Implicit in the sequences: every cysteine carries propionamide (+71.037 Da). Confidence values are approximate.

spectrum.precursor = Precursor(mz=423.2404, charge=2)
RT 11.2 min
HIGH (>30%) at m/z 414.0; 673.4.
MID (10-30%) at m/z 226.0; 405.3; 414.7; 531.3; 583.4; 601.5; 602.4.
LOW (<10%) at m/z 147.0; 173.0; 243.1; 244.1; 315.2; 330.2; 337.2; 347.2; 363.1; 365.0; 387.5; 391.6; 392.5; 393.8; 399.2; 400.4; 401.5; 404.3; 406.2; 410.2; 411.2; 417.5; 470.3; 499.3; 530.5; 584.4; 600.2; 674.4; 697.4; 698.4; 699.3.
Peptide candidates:
#1 ATAALAAEK	0.99
PTMs: none; Formula: C36H64N10O13; Calculated mass: 844.4654 Da; Mass error: +1.0 ppm; Bond coverage: 5 of 8; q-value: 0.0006; Neutral mass: 844.466 Da
Matched peaks: 147.0: y(1)+; 173.0: b(2)+; 226.0: b(3)-H2O+; 244.1: b(3)+; 315.2: b(4)+; 330.2: y(3)-NH3+; 337.2: y(7)++; 347.2: y(3)+; 410.2: b(5)-H2O+; 414.0: prec-H2O++; 499.3: b(6)+; 531.3: y(5)+; 602.4: y(6)+; 673.4: y(7)+; 674.4: y(7)+ M+1

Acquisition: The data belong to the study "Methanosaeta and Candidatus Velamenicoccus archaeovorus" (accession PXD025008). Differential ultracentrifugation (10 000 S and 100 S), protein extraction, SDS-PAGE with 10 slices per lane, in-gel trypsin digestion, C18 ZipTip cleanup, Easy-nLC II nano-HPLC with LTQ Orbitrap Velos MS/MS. Sample details: run type: fraction series; organism: Methanosaeta and Candidatus Velamenicoccus archaeovorus (enrichment culture); material: cells; medium: methanogenic medium with limonene as carbon source; extract: 10 000 S pellet (10kS cells); fraction: gel slice 02. Digestion protease: trypsin. The measurements used LTQ Orbitrap Velos as the mass spectrometer and CID for fragmentation. Fragments were measured at unit resolution, so match them within 0.5 m/z.